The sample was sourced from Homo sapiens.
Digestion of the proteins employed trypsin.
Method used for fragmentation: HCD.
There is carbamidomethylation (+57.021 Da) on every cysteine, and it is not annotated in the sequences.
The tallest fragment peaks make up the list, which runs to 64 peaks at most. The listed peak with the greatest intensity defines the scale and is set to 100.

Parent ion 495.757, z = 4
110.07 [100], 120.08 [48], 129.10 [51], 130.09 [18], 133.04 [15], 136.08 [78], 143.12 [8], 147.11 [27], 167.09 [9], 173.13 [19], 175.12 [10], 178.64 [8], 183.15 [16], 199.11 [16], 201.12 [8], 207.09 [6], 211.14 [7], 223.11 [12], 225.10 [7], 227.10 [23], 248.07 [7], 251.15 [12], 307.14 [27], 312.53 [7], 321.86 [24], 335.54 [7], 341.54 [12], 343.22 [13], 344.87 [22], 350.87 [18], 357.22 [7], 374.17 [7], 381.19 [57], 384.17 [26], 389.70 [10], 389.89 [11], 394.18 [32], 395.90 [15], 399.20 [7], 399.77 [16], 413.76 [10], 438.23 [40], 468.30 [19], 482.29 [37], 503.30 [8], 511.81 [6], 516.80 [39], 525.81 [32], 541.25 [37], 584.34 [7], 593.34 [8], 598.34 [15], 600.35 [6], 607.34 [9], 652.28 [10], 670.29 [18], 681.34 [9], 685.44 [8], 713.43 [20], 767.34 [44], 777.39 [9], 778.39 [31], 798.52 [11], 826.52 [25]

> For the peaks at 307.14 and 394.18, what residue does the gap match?
Measured gap 87.04 versus residue mass 87.03: a match to serine (S).

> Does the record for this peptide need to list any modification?
The answer is no.

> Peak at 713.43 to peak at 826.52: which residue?
It works out to 113.09, which fits leucine or isoleucine (L/I) (residue mass 113.08).

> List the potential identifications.
RKVESIIHSYPEFSCK, 99%

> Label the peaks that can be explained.
y1 at 147.11; y2 at 307.14; y3 at 394.18; y4 at 541.25; y5 at 670.29; y6 at 767.34; y6^2+ at 384.17; b5 at 600.35; b6 at 713.43; b6^2+ at 357.22; b7 at 826.52; b7^2+ at 413.76; b8^2+ at 482.29; b8^3+ at 321.86; b9^2+ at 525.81; b9^3+ at 350.87; b10^2+ at 607.34; y1-H2O at 129.10; y1-NH3 at 130.09; y5-H2O at 652.28; b9-H2O^2+ at 516.80; b10-H2O^2+ at 598.34; a6 at 685.44; a7 at 798.52; internal SI-CO at 173.13; internal PE-CO at 199.11; internal SI at 201.12; internal HS-H2O at 207.09; internal HS at 225.10; internal PE at 227.10; internal SC at 248.07; internal IH at 251.15; internal PEF at 374.17; imm. H at 110.07; imm. F at 120.08; imm. C(cam) at 133.04; imm. Y at 136.08